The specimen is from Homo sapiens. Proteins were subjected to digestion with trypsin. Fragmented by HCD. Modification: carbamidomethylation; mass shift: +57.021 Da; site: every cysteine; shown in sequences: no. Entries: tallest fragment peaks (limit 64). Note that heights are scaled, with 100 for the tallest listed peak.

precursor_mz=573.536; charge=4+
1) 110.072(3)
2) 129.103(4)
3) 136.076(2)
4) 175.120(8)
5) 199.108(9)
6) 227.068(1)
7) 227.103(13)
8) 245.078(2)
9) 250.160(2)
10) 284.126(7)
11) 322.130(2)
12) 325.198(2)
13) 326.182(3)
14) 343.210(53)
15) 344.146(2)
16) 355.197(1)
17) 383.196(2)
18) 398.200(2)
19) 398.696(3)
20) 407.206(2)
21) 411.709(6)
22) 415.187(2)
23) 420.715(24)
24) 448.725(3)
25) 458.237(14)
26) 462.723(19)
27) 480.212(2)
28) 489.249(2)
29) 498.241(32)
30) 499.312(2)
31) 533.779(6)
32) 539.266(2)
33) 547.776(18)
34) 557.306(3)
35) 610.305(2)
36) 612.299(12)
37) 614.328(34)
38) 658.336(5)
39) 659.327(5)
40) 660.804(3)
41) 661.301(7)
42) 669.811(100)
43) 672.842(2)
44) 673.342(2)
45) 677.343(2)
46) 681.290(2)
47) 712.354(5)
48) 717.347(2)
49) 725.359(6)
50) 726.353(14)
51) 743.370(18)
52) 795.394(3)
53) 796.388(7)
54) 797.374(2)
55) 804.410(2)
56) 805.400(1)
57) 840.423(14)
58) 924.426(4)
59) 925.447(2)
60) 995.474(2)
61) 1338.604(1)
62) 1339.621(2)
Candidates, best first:
1. REQLMHQ(+0.98)AVEDLPEGVDPAR: tentative, 60%
2. REQ(+0.98)LMHQAVEDLPEGVDPAR: speculative, 35%
Same sequence; the site is what is uncertain.
Taxon: Homo sapiens
Peak identities under the best match: 110.07 [Imm-H] | 175.12 [y1] | 199.11 [internal-PE-CO] | 227.07 [internal-ED-H2O] | 227.10 [internal-PE] | 245.08 [internal-ED] | 284.13 [internal-PEG] | 325.20 [y3-H2O] | 326.18 [y3-NH3] | 343.21 [y3] | 344.15 [internal-VED] | 383.20 [internal-PEGV] | 398.20 [b6^2] | 411.71 [y8-H2O^2] | 415.19 [internal-AVED] | 420.72 [y8^2] | 458.24 [y4] | 462.72 [b7^2] | 498.24 [b8^2] | 539.27 [b9-NH3^2] | 547.78 [b9^2] | 557.31 [y5] | 612.30 [b10^2] | 614.33 [y6] | 658.34 [b5] | 660.80 [b11-H2O^2] | 661.30 [b11-NH3^2] | 669.81 [b11^2] | 717.35 [b12-H2O^2] | 725.36 [y7-H2O] | 726.35 [b12^2] | 743.37 [y7] | 795.39 [b6] | 840.42 [y8] | 995.47 [b8] | 1338.60 [b11]